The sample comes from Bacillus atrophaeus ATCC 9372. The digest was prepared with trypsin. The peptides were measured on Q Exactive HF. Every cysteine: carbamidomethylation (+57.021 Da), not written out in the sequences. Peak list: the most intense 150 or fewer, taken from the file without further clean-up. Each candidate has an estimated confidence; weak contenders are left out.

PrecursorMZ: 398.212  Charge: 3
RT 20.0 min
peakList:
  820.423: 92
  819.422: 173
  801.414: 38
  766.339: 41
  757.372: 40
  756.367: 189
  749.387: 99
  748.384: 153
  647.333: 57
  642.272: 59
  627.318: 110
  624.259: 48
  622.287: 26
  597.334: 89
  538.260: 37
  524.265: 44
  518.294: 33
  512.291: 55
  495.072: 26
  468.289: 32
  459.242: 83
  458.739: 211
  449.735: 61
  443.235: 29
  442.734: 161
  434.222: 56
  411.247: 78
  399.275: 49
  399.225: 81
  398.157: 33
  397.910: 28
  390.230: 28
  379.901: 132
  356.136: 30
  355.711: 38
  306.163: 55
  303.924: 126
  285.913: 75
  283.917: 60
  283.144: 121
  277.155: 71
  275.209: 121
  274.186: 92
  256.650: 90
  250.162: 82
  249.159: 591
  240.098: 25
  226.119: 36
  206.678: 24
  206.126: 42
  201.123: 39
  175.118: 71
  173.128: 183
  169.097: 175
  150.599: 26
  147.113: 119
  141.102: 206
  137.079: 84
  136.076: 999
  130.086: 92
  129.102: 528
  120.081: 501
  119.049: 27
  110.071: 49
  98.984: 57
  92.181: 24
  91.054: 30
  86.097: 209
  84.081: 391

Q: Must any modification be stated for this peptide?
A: No, none.

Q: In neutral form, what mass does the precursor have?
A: 1191.614 Da [(m/z − 1.00728) × 3].

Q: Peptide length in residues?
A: The peptide is 10 residues long.

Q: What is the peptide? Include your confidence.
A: YLPATEQDKK (0.99)

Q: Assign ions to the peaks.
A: imm K-NH3 = 84.081; imm L/I = 86.097; y1-H2O = 129.102; y1-NH3 = 130.086; imm Y = 136.076; imm Y iso1 = 137.079; PA-CO internal = 141.102; y1 = 147.113; PA internal = 169.097; a2 = 249.159; a2 iso1 = 250.162; y2 = 275.209; b2 = 277.155; y8+++ = 306.163; y8-H2O++ = 449.735; y8++ = 458.739; y8++ iso1 = 459.242; y4 = 518.294; PATEQD internal = 642.272; y5 = 647.333; y6 = 748.384; y6 iso1 = 749.387; y7-H2O = 801.414; y7 = 819.422; y7 iso1 = 820.423
Further peaks fit a co-eluting peptide: FYKEDTHVR/3 at m/z 398.87, with y1 = 175.118; y2 = 274.186; y3 = 411.247; y4 = 512.291; y5 = 627.318; y6 = 756.367